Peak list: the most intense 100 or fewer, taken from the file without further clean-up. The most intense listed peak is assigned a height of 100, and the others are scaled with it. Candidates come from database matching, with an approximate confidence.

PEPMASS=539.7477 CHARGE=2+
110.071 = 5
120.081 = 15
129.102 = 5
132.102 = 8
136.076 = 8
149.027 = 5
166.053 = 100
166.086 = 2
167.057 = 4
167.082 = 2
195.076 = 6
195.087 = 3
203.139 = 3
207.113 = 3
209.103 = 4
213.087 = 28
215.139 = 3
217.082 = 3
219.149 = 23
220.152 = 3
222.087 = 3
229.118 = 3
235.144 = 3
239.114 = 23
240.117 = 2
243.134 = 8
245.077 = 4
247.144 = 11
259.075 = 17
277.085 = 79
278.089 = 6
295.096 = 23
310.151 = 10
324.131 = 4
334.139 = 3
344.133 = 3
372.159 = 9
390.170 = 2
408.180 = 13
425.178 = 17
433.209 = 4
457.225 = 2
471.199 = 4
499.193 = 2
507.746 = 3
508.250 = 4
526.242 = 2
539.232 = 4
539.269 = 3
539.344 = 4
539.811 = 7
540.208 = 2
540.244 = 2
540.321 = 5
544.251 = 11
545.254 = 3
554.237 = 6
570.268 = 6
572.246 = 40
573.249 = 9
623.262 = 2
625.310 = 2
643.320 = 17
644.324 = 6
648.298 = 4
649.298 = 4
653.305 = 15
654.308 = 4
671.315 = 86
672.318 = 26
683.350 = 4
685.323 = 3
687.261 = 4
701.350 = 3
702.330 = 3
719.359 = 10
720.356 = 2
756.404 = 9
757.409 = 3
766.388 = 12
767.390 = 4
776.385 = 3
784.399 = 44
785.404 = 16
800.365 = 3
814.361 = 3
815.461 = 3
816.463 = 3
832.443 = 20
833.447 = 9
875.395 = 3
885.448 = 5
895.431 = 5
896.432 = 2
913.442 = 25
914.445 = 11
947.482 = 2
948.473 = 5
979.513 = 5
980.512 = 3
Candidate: THADFVLEM[Oxidation], very strong
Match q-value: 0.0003
Protein: Neurolysin, mitochondrial (NLN, Q9BYT8)
Position in protein: 298-306
Taxon: Homo sapiens
Stretches of unproven order: T1-H2
What each peak is:
110.071 → H immonium
120.081 → F immonium
166.053 → y1+
167.057 → y1+ isotope
209.103 → HA internal
215.139 → LE-CO internal
219.149 → FV-CO internal
220.152 → FV-CO internal isotope
239.114 → b2+
240.117 → b2+ isotope
243.134 → LE internal
247.144 → FV internal
277.085 → y2-H2O+
278.089 → y2-H2O+ isotope
295.096 → y2+
310.151 → b3+
324.131 → HAD internal
334.139 → ADF internal
390.170 → y3-H2O+
408.180 → y3+
425.178 → b4+
433.209 → ADFV internal
457.225 → b8++
471.199 → HADF internal
507.746 → precursor-CH4SO++
508.250 → precursor-CH4SO++ isotope
544.251 → a5+
545.254 → a5+ isotope
554.237 → b5-H2O+
572.246 → b5+
573.249 → b5+ isotope
643.320 → a6+
644.324 → a6+ isotope
653.305 → b6-H2O+
654.308 → b6-H2O+ isotope
671.315 → b6+
672.318 → b6+ isotope
756.404 → a7+
757.409 → a7+ isotope
766.388 → b7-H2O+
767.390 → b7-H2O+ isotope
776.385 → y7-CH4SO+
784.399 → b7+
785.404 → b7+ isotope
885.448 → a8+
895.431 → b8-H2O+
896.432 → b8-H2O+ isotope
913.442 → b8+
914.445 → b8+ isotope

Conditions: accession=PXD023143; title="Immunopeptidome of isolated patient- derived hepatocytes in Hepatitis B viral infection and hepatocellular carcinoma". The sample material stems from Homo sapiens. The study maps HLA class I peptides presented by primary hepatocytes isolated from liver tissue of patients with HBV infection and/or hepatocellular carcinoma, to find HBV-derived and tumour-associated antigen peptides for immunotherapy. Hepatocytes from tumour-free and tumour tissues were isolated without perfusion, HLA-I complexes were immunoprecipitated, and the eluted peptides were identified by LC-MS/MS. Sample conditions: extract: HLA-I bound peptides (immunoprecipitation). The samples were not digested with a protease. The measurements used Orbitrap Fusion Lumos as the mass spectrometer and HCD for fragmentation.